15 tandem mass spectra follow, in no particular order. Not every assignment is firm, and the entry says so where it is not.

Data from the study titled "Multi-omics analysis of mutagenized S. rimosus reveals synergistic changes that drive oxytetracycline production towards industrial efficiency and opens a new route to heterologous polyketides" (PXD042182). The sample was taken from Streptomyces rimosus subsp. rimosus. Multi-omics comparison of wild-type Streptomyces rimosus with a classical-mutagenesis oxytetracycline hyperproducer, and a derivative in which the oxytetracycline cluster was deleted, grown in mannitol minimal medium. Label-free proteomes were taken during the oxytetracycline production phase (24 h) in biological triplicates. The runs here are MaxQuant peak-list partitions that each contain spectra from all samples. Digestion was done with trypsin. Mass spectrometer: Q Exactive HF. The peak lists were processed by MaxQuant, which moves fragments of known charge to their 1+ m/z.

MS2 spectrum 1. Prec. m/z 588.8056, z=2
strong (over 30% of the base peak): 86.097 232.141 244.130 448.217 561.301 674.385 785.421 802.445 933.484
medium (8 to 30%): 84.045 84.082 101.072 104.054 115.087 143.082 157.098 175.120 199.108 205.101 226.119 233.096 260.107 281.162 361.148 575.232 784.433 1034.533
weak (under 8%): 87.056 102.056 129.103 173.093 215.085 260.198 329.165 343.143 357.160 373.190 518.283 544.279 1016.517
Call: AATMQLLSEGR (confidence 99%)
Precursor mass error: -0.2 ppm
Bonds covered: 8 of 10
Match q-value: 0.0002
Measured neutral mass: 1175.597 Da
Stretches of unproven order: S8-E9
Interpreted peaks: 175.120 (y1), 232.141 (y2), 448.217 (y4), 561.301 (y5), 674.385 (y6), 802.445 (y7), 933.484 (y8), 1034.533 (y9), 143.082 (b2), 244.130 (b3), 544.279 (y5-NH3), 784.433 (y7-H2O), 785.421 (y7-NH3), 1016.517 (y9-H2O), 226.119 (b3-H2O), 357.160 (b4-H2O), 115.087 (a2), 173.093 (int AT), 205.101 (int TM-CO), 215.085 (int TM-H2O), 233.096 (int TM), 260.107 (int MQ), 373.190 (int MQL), 84.045 (imm(E-H2O)), 86.097 (imm(L/I)), 101.072 (imm(Q)), 102.056 (imm(E)), 104.054 (imm(M))

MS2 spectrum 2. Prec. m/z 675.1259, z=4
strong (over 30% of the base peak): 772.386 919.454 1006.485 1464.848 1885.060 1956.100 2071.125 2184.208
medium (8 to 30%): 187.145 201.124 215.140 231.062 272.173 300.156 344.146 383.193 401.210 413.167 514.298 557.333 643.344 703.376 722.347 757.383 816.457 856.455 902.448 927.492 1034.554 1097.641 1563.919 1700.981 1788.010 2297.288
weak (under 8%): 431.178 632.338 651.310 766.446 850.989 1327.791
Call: ADLTLLDAPSHVHLAYRPGVPLVSR (confidence 90%)
Precursor mass error: -0.6 ppm
Bonds covered: 11 of 24
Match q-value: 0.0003
Measured neutral mass: 2696.474 Da
Stretches of unproven order: A1-L3, L14-R25
Interpreted peaks: 1327.791 (y12), 1464.848 (y13), 1563.919 (y14), 1700.981 (y15), 850.989 (y15++), 1788.010 (y16), 1885.060 (y17), 1956.100 (y18), 2071.125 (y19), 2184.208 (y20), 2297.288 (y21), 300.156 (b3), 383.193 (b4-H2O), 187.145 (int LT-CO), 215.140 (int LT)

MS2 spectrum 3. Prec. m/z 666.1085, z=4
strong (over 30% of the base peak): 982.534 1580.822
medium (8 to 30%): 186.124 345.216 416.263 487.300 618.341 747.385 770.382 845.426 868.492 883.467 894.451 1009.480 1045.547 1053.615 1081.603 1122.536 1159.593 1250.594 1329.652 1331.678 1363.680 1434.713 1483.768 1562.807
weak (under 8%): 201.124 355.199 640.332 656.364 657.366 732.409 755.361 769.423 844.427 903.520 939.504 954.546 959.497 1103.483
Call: NVGDRVELVVPPNLGYGGTQHQLAK (confidence 90%)
Precursor mass error: +0.5 ppm
Bonds covered: 7 of 24
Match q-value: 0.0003
Measured neutral mass: 2660.405 Da
Stretches of unproven order: N1-E7, P12-L14, G15-Y16, G17-K25
Interpreted peaks: 939.504 (y9), 1159.593 (y11), 1483.768 (y14), 1580.822 (y15), 770.382 (b7), 883.467 (b8), 982.534 (b9), 1081.603 (b10), 201.124 (y2-NH3), 1562.807 (y15-H2O), 186.124 (a2), 954.546 (a9), 1053.615 (a10)

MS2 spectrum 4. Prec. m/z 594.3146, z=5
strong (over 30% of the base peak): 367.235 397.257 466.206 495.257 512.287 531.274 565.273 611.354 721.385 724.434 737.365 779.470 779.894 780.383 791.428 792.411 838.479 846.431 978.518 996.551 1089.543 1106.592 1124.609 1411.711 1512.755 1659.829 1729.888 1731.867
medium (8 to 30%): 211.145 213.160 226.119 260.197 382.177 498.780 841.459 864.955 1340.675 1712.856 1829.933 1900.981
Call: ATDAAHAVATVAAHPGAAFLGAGTNLVDHLK (confidence 90%)
Precursor mass error: +0.1 ppm
Bonds covered: 12 of 30
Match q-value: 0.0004
Measured neutral mass: 2966.537 Da
Stretches of unproven order: A1-V8, A9-A17, F19-L20, G23-T24, L30-K31
Interpreted peaks: 260.197 (y2), 397.257 (y3), 512.287 (y4), 611.354 (y5), 724.434 (y6), 838.479 (y7), 996.551 (y9), 498.780 (y9++), 1124.609 (y11), 737.365 (b8), 1512.755 (b17), 792.411 (b18++), 1900.981 (b21), 495.257 (y4-NH3), 1106.592 (y11-H2O), 531.274 (b12-H2O++), 1712.856 (b19-H2O), 213.160 (int LV), 226.119 (int PGA)

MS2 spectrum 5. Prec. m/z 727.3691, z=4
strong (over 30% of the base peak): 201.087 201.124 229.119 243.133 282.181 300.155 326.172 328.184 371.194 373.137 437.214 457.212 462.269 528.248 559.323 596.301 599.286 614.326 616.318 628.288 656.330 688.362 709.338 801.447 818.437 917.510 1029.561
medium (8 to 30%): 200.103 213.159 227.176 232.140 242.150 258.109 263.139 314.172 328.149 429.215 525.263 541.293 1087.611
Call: MSPWAQAVFDTLSAVTTAEVIEEVVGR (confidence 60%)
Measured neutral mass: 2905.447 Da
Interpreted peaks: 232.140 (y2), 559.323 (y5), 688.362 (y6), 801.447 (y7), 1029.561 (y9)

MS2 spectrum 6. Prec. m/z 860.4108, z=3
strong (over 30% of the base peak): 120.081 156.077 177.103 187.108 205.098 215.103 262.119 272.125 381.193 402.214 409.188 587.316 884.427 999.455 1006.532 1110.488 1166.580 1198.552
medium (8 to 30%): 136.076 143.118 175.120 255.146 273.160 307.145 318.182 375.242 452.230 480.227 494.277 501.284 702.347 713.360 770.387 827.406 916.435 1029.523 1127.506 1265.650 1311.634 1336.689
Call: DVGIDGGAASAEEAAVHIVDDPDLSR (confidence 90%)
Precursor mass error: -1.6 ppm
Bonds covered: 11 of 25
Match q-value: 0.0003
Measured neutral mass: 2578.211 Da
Stretches of unproven order: D1-V2, I4-A14, P22-S25
Interpreted peaks: 175.120 (y1), 587.316 (y5), 702.347 (y6), 409.188 (y7++), 916.435 (y8), 1029.523 (y9), 1166.580 (y10), 1265.650 (y11), 1336.689 (y12), 215.103 (b2), 272.125 (b3), 187.108 (a2)

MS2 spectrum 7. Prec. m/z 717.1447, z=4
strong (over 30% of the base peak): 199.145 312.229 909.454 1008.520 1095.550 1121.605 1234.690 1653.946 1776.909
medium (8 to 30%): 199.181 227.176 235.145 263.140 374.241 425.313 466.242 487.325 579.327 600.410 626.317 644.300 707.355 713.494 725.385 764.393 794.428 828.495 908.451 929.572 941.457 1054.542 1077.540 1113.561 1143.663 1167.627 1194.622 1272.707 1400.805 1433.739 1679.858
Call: IDGVLHEFTTVPGVKEDVTDLILNIK (confidence 90%)
Precursor mass error: -1.3 ppm
Bonds covered: 11 of 25
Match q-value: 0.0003
Measured neutral mass: 2864.550 Da
Stretches of unproven order: I1-E7, F8-T10, P12-V14, D17-V18, T19-D20, N24-K26
Interpreted peaks: 374.241 (y3), 487.325 (y4), 600.410 (y5), 713.494 (y6), 929.572 (y8), 1143.663 (y10), 1272.707 (y11), 1400.805 (y12), 1653.946 (y15), 764.393 (b7), 1113.561 (b10), 1095.550 (b10-H2O), 1194.622 (b11-H2O), 626.317 (int PGVKED)

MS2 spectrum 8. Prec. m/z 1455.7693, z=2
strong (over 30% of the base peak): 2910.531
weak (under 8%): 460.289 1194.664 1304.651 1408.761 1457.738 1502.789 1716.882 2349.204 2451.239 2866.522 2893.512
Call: ALLRPGALWTDVDVVPATGSTNTDLTAR (confidence 60%)
Measured neutral mass: 2909.524 Da
Interpreted peaks: 460.289 (y4), 1304.651 (y13), 1502.789 (y15), 1716.882 (y17), 1194.664 (b11), 1408.761 (b13), 2451.239 (b24), 2910.531 (precursor)

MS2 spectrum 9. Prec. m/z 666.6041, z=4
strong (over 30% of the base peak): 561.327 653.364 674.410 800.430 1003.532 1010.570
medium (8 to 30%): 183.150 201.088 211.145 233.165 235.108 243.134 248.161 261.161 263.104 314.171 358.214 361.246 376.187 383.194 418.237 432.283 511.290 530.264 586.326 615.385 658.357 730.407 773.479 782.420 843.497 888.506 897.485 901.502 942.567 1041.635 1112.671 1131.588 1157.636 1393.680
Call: AAKPVGEFPIFLDFQDDVLEALTK (confidence 99%)
Precursor mass error: -0.8 ppm
Bonds covered: 15 of 23
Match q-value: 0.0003
Measured neutral mass: 2662.387 Da
Stretches of unproven order: A1-E7, D13-F14, T23-K24
Interpreted peaks: 248.161 (y2), 361.246 (y3), 432.283 (y4), 561.327 (y5), 674.410 (y6), 773.479 (y7), 888.506 (y8), 1003.532 (y9), 1131.588 (y10), 1393.680 (y12), 653.364 (b7), 800.430 (b8), 897.485 (b9), 1010.570 (b10), 1157.636 (b11), 782.420 (b8-H2O), 183.150 (int PI-CO), 201.088 (int EA), 211.145 (int PI), 233.165 (int IF-CO), 235.108 (int DF-CO), 243.134 (int LE), 261.161 (int IF), 263.104 (int DF), 314.171 (int LEA), 358.214 (int FPI), 376.187 (int FLD), 383.194 (int PVGE), 530.264 (int PVGEF), 586.326 (int PIFLD)

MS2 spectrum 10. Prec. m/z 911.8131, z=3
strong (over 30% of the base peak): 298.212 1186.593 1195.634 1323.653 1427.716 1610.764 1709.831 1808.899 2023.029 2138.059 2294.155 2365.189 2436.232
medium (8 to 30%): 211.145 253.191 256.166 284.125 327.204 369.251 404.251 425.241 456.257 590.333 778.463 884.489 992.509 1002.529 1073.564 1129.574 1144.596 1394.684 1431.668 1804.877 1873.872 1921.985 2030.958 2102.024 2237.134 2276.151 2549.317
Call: ALLAAGVDTLVVDTAHGHQESMISAVK (confidence 99%)
Precursor mass error: +0.3 ppm
Bonds covered: 17 of 26
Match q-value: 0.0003
Measured neutral mass: 2732.417 Da
Stretches of unproven order: A1-L2, D13-T14, Q19-I23, S24-K27
Interpreted peaks: 404.251 (y4), 992.509 (y9), 1129.574 (y10), 1186.593 (y11), 1323.653 (y12), 1394.684 (y13), 1610.764 (y15), 1709.831 (y16), 1808.899 (y17), 1921.985 (y18), 2023.029 (y19), 2138.059 (y20), 2237.134 (y21), 2294.155 (y22), 2365.189 (y23), 2436.232 (y24), 2549.317 (y25), 298.212 (b3), 369.251 (b4), 2276.151 (y22-H2O), 256.166 (int LAA)

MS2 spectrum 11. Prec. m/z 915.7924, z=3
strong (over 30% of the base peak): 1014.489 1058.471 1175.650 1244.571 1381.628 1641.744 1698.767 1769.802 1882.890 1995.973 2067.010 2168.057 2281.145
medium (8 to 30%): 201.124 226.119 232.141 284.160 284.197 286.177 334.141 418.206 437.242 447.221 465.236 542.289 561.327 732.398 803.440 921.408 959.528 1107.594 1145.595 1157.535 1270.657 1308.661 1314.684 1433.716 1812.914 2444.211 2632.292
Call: ISTYITALIAGPYHSVHSTWEGEGR (confidence 99%)
Precursor mass error: -0.2 ppm
Bonds covered: 18 of 24
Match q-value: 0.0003
Measured neutral mass: 2744.355 Da
Stretches of unproven order: P12-Y13, S18-E21, G22-E23, G24-R25
Interpreted peaks: 232.141 (y2), 418.206 (y4), 921.408 (y8), 1058.471 (y9), 1157.535 (y10), 1244.571 (y11), 1381.628 (y12), 1641.744 (y14), 1698.767 (y15), 1769.802 (y16), 1882.890 (y17), 1995.973 (y18), 2067.010 (y19), 2168.057 (y20), 2281.145 (y21), 2444.211 (y22), 2632.292 (y24), 201.124 (b2), 465.236 (b4), 284.160 (b3-H2O), 447.221 (b4-H2O), 732.398 (b7-H2O), 437.242 (a4), 226.119 (int AGP), 286.177 (int ITA)

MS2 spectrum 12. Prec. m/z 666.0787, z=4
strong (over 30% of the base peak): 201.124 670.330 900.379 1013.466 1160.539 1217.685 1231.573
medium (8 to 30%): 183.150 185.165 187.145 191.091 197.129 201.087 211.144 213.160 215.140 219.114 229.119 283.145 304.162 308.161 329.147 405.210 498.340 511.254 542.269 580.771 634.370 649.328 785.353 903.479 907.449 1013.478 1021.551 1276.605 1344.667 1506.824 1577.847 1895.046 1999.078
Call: TVAEQLNFAQNTIAFIDDQHTER (confidence 99%)
Precursor mass error: +1.0 ppm
Bonds covered: 11 of 22
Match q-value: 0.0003
Measured neutral mass: 2660.286 Da
Stretches of unproven order: T1-V2, A3-T12, E22-R23
Interpreted peaks: 304.162 (y2), 405.210 (y3), 542.269 (y4), 670.330 (y5), 785.353 (y6), 900.379 (y7), 1013.466 (y8), 1160.539 (y9), 580.771 (y9++), 1231.573 (y10), 1344.667 (y11), 201.124 (b2), 511.254 (b5-H2O), 187.145 (int TI-CO), 197.129 (int TI-H2O), 201.087 (int AE), 215.140 (int TI), 219.114 (int FA), 229.119 (int ID), 329.147 (int AEQ)

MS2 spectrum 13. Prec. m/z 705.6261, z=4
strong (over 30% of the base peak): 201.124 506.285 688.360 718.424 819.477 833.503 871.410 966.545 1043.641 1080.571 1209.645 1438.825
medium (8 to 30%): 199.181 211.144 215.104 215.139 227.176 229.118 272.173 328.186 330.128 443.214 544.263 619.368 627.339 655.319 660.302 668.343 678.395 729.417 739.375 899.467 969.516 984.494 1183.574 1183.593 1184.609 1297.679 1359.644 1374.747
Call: TIDVDILAYQDVVSEDPLLTLPHPR (confidence 90%)
Precursor mass error: +0.0 ppm
Bonds covered: 8 of 24
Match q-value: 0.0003
Measured neutral mass: 2818.475 Da
Stretches of unproven order: T1-I2, D3-D5, I6-V13, S14-D16, P17-L18, L19-T20, P22-H23, P24-R25
Interpreted peaks: 272.173 (y2), 506.285 (y4), 619.368 (y5), 833.503 (y7), 1043.641 (y9), 1374.747 (y12), 215.139 (b2), 544.263 (b5), 328.186 (int IDV), 443.214 (int IDVD)

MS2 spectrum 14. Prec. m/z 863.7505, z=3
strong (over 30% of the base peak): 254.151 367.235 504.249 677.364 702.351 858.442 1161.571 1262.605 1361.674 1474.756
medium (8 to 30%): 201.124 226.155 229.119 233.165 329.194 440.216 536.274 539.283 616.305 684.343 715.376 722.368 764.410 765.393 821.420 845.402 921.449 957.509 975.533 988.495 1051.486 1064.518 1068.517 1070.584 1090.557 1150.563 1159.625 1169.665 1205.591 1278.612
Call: FLNDAKPPYDLTYDDVFM[Oxidation]VPGR (confidence 60%)
Measured neutral mass: 2588.230 Da
Interpreted peaks: 329.194 (y3), 722.368 (y6), 821.420 (y7), 1051.486 (y9), 1161.571 (b10), 1150.563 (y10-CH4SO), 233.165 (a2)

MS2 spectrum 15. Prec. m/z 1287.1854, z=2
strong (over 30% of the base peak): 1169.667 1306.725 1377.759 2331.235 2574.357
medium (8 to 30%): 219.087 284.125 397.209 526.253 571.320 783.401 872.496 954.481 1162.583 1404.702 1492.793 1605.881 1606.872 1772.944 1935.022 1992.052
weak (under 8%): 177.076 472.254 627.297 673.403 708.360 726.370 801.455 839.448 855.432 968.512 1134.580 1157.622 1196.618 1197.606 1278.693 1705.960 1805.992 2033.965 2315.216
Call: IEPGEIETVLDAHPTVAQATVNLR (confidence 99%)
Precursor mass error: +2.6 ppm
Bonds covered: 13 of 23
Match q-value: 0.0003
Measured neutral mass: 2572.356 Da
Stretches of unproven order: I1-E2, P3-G4, T8-V9, P14-V16, A19-R24
Interpreted peaks: 673.403 (y6), 801.455 (y7), 872.496 (y8), 1169.667 (y11), 1306.725 (y12), 1377.759 (y13), 1492.793 (y14), 1605.881 (y15), 1805.992 (y17), 1935.022 (y18), 2331.235 (y22), 397.209 (b4), 526.253 (b5), 1196.618 (b11), 1404.702 (b13), 1134.580 (b22-H2O++), 284.125 (int EPG), 627.297 (int PGEIET)